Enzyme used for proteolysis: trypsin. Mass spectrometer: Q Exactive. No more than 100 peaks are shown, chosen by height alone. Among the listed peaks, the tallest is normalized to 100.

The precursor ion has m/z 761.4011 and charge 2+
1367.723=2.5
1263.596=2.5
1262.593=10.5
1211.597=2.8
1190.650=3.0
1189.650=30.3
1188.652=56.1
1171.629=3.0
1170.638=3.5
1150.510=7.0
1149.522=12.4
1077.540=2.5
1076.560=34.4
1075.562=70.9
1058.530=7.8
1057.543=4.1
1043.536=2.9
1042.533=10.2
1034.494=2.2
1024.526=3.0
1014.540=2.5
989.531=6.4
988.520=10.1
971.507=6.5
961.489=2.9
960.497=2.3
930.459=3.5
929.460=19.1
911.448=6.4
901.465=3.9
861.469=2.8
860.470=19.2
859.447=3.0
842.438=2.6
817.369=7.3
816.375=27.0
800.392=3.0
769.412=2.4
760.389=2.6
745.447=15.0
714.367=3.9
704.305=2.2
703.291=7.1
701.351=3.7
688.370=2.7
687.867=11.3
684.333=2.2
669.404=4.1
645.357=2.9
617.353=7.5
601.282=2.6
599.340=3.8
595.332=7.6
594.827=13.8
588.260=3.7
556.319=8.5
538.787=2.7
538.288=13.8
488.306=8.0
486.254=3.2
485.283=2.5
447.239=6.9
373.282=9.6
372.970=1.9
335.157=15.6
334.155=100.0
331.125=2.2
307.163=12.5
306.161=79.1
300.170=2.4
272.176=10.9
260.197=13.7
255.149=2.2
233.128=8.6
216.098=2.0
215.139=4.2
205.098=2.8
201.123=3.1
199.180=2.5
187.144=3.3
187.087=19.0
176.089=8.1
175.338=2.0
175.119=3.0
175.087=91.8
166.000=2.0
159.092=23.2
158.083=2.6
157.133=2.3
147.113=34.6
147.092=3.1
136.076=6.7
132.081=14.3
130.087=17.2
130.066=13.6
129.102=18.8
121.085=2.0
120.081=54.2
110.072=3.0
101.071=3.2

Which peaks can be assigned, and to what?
[(147.11, "y1+"), (260.20, "y2+"), (373.28, "y3+"), (488.31, "y4+"), (617.35, "y5+"), (745.45, "y6+"), (860.47, "y7+"), (988.52, "y8+"), (1075.56, "y9+"), (538.29, "y9++"), (1188.65, "y10+"), (594.83, "y10++"), (687.87, "y11++"), (334.16, "b2+"), (447.24, "b3+"), (1034.49, "b8+"), (1149.52, "b9+"), (1262.59, "b10+"), (129.10, "y1-H2O+"), (130.09, "y1-NH3+"), (599.34, "y5-H2O+"), (971.51, "y8-NH3+"), (486.25, "y8-NH3++"), (1057.54, "y9-H2O+"), (1058.53, "y9-NH3+"), (1170.64, "y10-H2O+"), (306.16, "a2+"), (201.12, "internal LS"), (216.10, "internal SQ"), (272.18, "internal WL-CO"), (300.17, "internal WL"), (331.13, "internal SQD"), (101.07, "immonium Q"), (120.08, "immonium F"), (159.09, "immonium W"), (121.09, "immonium F 13C"), (307.16, "a2+ 13C"), (335.16, "b2+ 13C"), (538.79, "y9++ 13C"), (595.33, "y10++ 13C"), (688.37, "y11++ 13C"), (861.47, "y7+ 13C"), (989.53, "y8+ 13C"), (1076.56, "y9+ 13C"), (1189.65, "y10+ 13C"), (1190.65, "y10+ 13C2"), (1263.60, "b10+ 13C")]

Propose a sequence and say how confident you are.
FWLSQDKEDLLK
Match confidence: near certain, 99%
Next best: none found
Likely interfering peptide: FGAGNILLKPASEGTGVIAGGPVR (3+), giving y1+ 175.12, b2+ 205.10, y5+ 485.28, y6+ 556.32, y7+ 669.40, y15+ 1367.72